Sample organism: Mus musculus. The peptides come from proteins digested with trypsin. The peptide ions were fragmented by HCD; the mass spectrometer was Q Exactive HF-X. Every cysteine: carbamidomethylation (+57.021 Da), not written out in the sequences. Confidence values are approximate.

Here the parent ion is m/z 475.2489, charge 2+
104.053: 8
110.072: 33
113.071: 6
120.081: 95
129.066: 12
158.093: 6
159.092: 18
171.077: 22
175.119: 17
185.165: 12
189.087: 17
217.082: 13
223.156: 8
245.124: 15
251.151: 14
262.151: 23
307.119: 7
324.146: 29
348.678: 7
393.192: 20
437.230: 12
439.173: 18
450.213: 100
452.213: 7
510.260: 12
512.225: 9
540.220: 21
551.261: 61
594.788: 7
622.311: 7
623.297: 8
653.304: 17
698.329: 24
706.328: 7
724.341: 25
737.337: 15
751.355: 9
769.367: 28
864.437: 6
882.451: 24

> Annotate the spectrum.
120.081  immonium F
158.093  y1-NH3
159.092  immonium W
175.119  y1
185.165  a2
622.311  y4
737.337  y5

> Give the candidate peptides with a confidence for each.
VLDWFNR (confidence 95%)
Probably co-isolated: TDWHLAFTGMSR [z=3] - b2 217.082, y2 262.151, y3 393.192, y4 450.213, b4 540.220, y5 551.261, b5 653.304, y6 698.329, b6 724.341, y7 769.367, y8 882.451